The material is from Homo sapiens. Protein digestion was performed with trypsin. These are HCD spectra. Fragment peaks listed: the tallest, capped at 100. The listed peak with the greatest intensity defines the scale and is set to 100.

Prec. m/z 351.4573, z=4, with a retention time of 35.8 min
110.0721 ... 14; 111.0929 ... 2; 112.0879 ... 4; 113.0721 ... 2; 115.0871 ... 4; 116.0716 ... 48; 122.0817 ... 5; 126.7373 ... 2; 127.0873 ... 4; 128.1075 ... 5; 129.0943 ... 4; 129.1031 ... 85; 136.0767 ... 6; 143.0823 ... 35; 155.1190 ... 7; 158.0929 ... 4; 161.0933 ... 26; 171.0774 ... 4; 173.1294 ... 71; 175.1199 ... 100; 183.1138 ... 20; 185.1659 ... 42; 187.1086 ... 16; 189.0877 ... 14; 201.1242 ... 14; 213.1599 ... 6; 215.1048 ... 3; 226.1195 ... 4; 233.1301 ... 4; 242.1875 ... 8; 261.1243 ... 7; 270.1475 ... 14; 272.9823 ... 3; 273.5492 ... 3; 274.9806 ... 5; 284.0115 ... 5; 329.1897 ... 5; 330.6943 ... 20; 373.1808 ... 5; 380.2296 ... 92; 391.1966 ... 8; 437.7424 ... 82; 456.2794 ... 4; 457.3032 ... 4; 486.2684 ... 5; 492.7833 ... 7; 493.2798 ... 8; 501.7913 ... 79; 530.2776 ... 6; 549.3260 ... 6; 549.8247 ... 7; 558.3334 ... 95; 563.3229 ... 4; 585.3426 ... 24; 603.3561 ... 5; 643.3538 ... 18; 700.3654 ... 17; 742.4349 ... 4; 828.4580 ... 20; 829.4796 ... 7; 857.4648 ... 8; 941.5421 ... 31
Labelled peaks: 175.12 -> y1, 391.20 -> y3, 330.69 -> y5 2+, 380.23 -> y6 2+, 437.74 -> y7 2+, 501.79 -> y8 2+, 558.33 -> y9 2+, 189.09 -> b2, 158.09 -> y1-NH3, 373.18 -> y3-H2O, 643.35 -> y5-NH3, 492.78 -> y8-H2O 2+, 493.28 -> y8-NH3 2+, 549.33 -> y9-H2O 2+, 549.82 -> y9-NH3 2+, 171.08 -> b2-H2O, 270.15 -> b3-H2O, 161.09 -> a2, 173.13 -> int. TV-CO, 183.11 -> int. TV-H2O, 185.17 -> int. VL-CO, 187.11 -> int. DV-CO, 201.12 -> int. TV, 213.16 -> int. VL, 215.10 -> int. DV, 242.19 -> int. LK, 486.27 -> int. LRTD, 112.09 -> imm(R-NH3)
Proposed peptide: STVLKDVLRTDR, probability 99%
Monoisotopic mass: 1401.7940 Da
Mass error: +4.4 ppm
Backbone bonds with an ion: 8 of 11
Protein: TBC1 domain family member 25 (TBC1D25, Q3MII6)
Protein's organism: Homo sapiens
Stretches of unproven order: S1-T2, L8-R9, T10-D11